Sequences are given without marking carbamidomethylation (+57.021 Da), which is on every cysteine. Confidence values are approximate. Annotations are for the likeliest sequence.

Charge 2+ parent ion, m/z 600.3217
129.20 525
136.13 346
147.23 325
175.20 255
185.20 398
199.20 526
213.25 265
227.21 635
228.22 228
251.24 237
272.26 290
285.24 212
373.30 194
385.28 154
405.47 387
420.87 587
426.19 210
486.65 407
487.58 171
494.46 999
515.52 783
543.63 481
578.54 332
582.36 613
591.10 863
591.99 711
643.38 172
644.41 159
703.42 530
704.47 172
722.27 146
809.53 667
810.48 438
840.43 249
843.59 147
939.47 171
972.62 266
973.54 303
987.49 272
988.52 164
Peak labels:
* 175.20 = y1 +R
* 272.26 = y2 +P
* 373.30 = y3 +T
* 703.42 = y6 +CGI
* 840.43 = y7 +H
* 420.87 = y7++
* 987.49 = y8 +F
* 494.46 = y8++
* 213.25 = b2 +LV
* 809.53 = b7-H2O
* 185.20 = a2
* 591.10 = precursor-H2O++
* 704.47 = y6 iso1
* 810.48 = b7-H2O iso1
* 988.52 = y8 iso1
First choice: LVFHCGITPR, probability 99%
Modifications: only the fixed ones
Chemical formula: C54H86N16O13S
Matched intensity: 42%
Cleavages seen: 6 of 9
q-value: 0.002
Precursor neutral mass: 1198.629 Da
Residues the ladder does not order: L1-V2, C5-I7

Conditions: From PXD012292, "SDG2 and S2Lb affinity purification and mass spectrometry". The biological source of the sample is Arabidopsis thaliana. The proteins underwent trypsin digestion. Instrument | Orbitrap Fusion. Low-resolution MS/MS; allow 0.5 m/z on fragment masses.